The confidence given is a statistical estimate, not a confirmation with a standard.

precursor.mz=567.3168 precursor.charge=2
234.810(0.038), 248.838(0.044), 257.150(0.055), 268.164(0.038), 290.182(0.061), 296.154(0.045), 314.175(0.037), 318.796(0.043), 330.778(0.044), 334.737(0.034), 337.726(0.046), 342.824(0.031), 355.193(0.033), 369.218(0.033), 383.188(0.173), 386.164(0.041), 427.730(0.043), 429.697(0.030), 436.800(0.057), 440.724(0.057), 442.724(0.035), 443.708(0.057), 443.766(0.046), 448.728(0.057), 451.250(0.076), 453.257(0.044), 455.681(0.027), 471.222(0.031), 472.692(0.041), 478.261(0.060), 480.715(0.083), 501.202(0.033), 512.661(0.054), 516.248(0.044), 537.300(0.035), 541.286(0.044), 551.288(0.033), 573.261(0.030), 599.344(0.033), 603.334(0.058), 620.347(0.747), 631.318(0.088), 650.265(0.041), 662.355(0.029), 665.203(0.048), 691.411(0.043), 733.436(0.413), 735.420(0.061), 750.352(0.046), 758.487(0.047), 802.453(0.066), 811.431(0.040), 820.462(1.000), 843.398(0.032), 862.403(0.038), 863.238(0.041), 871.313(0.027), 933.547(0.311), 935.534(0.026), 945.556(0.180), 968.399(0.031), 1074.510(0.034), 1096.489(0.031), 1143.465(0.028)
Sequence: EALSLFNIAR
Estimated confidence: good, 90%
Mods: none
Formula: C51H84N14O15
Error: -4.4 ppm
Share of listed intensity explained: 51%
Bond coverage: 4 of 9
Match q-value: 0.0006
Protein match: Nucleolar protein 1 (NOP2, F1N3G2)
Species: Bos taurus
Observed mass: 1132.619 Da
Stretches of unproven order: E1-A2, F6-R10
Ion assignments: 314.175 (b3), 383.188 (b4-H2O), 620.347 (y5), 733.436 (y6), 802.453 (y7-H2O), 820.462 (y7), 933.547 (y8)

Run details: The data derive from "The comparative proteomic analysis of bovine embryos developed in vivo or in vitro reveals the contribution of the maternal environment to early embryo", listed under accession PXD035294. This sample is of Bos taurus origin. Digestion of the proteins employed trypsin. Run on timsTOF.